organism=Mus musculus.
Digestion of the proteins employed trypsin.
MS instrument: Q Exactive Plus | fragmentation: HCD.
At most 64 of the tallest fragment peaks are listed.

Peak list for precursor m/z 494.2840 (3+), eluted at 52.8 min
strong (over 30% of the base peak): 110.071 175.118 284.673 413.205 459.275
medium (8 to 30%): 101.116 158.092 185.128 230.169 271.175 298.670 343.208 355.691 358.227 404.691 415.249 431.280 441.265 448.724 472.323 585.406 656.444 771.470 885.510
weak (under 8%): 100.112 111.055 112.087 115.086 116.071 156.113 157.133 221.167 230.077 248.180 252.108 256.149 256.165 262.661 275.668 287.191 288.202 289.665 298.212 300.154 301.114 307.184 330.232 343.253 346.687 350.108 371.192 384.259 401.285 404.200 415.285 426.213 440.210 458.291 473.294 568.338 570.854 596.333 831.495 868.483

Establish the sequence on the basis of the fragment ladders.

The uncharged mass of the precursor at m/z 494.2840 (3+) is 1479.830 Da.

The y ladder begins at 19.018 (water plus a proton) and is read from the C-terminus:
y1 175.118: +156.100 = R
y2 288.202: +113.084 = L/I
y3 401.285: +113.083 = L/I
y4 472.323: +71.038 = A
y5 585.406: +113.083 = L/I
y6 656.444: +71.038 = A
y7 771.470: +115.026 = D
y8 885.510: +114.040 = N
From the last y ion to the whole peptide (MH+): 595.33 = a gap (residues unknown)

b ladder, starting at 1.007 for a proton, read from the N-terminus:
b1 287.191: +286.184 = G with the terminal +229.16
b2 358.227: +71.036 = A
b3 459.275: +101.048 = T
b4 596.333: +137.058 = H

Sequence matched: [TMT6plex]-GATHNDALAILR (theoretical mass 1479.836 Da). The ladders do not distinguish L from I.

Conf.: firm, 99%
Marked peaks: {"H immonium": 110.071, "R-NH3 immonium": 112.087, "internal AL-CO": 157.133, "y1-NH3": 158.092, "y1": 175.118, "internal AL": 185.128, "internal ND": 230.077, "intact tag": 230.169, "internal HN": 252.108, "internal ALA": 256.165, "y2-NH3": 271.175, "b1": 287.191, "y2": 288.202, "b4-H2O++": 289.665, "internal LAI": 298.212, "b4++": 298.670, "internal DAL": 300.154, "internal NDA": 301.114, "a2": 330.232, "b5-H2O++": 346.687, "b5++": 355.691, "b2": 358.227, "internal DALA": 371.192, "y3-NH3": 384.259, "y3": 401.285, "b6-H2O++": 404.200, "b6-NH3++": 404.691, "b6++": 413.205, "a3": 431.280, "b7-NH3++": 440.210, "b3-H2O": 441.265, "b7++": 448.724, "b3": 459.275, "y4": 472.323, "a4": 568.338, "y5": 585.406, "b4": 596.333, "y6": 656.444, "y7": 771.470, "y8-NH3": 868.483, "y8": 885.510}